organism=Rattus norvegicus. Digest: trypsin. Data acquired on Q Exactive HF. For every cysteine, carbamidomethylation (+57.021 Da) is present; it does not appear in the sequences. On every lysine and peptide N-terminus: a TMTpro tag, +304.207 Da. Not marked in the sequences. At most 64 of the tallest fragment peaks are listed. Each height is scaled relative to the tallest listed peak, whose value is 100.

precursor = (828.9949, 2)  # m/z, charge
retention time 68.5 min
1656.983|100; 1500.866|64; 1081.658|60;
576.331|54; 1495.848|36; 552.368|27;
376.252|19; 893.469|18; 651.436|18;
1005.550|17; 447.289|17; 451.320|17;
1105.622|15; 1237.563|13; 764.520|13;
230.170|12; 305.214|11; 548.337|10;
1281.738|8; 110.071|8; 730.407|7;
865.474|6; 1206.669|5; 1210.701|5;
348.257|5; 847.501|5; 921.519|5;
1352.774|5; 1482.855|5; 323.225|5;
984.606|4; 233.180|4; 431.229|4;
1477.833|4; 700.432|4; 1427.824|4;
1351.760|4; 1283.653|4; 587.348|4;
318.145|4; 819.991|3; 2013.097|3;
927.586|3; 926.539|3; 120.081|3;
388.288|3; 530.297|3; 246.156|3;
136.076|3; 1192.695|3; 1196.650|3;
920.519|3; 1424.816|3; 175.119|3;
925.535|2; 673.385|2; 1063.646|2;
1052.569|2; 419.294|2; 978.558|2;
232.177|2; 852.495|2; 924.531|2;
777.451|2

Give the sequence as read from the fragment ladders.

Converting the precursor at m/z 828.9949 (2+) to neutral mass gives 1655.975 Da.

Take water plus a proton (19.018) as the start and read the y series from the C-terminus:
y1 451.320: +432.302 = K(+304.21)
y2 552.368: +101.048 = T
y3 651.436: +99.068 = V
y4 764.520: +113.084 = L/I
y5 927.586: +163.066 = Y
y6 984.606: +57.020 = G
y7 1081.658: +97.052 = P
y8 1210.701: +129.043 = E
y9 1281.738: +71.037 = A
Subtract the last y ion from the whole peptide (MH+): 375.24 = A with the terminal +304.21

b series, reading in from the N-terminus, initial value a proton (1.007):
b1 376.252: +375.245 = A with the terminal +304.21
b2 447.289: +71.037 = A
b3 576.331: +129.042 = E
b4 673.385: +97.054 = P
b5 730.407: +57.022 = G
b6 893.469: +163.062 = Y
b8 1105.622: +212.153 = a gap, perhaps L/I + V
b9 1206.669: +101.047 = T
From the last b ion to the whole peptide (MH+ - H2O): 432.30 = K(+304.21)

The peptide matched here is AAEPGYLVTK; its mass is calculated as 1655.974 Da. Telling L from I takes more than these masses.

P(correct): 99%
Annotation: {"136.08": "Imm-Y", "305.21": "cleaved tag", "318.15": "internal-PGY", "348.26": "a1", "376.25": "b1", "419.29": "a2", "431.23": "internal-PGYL", "447.29": "b2", "451.32": "y1", "530.30": "internal-PGYLV", "548.34": "a3", "552.37": "y2", "576.33": "b3", "651.44": "y3", "673.39": "b4", "730.41": "b5", "764.52": "y4", "819.99": "precursor-H2O 2+", "865.47": "a6", "893.47": "b6", "927.59": "y5", "984.61": "y6", "1063.65": "y7-H2O", "1081.66": "y7", "1105.62": "b8", "1192.70": "y8-H2O", "1206.67": "b9", "1210.70": "y8", "1281.74": "y9", "1656.98": "precursor"}
Likely also present: GPQLFHM[Oxidation]DPSGTFVQCDAR (3+), giving y1 175.12, y2 246.16, b3 587.35, b4 700.43, b5 847.50, y11 1237.56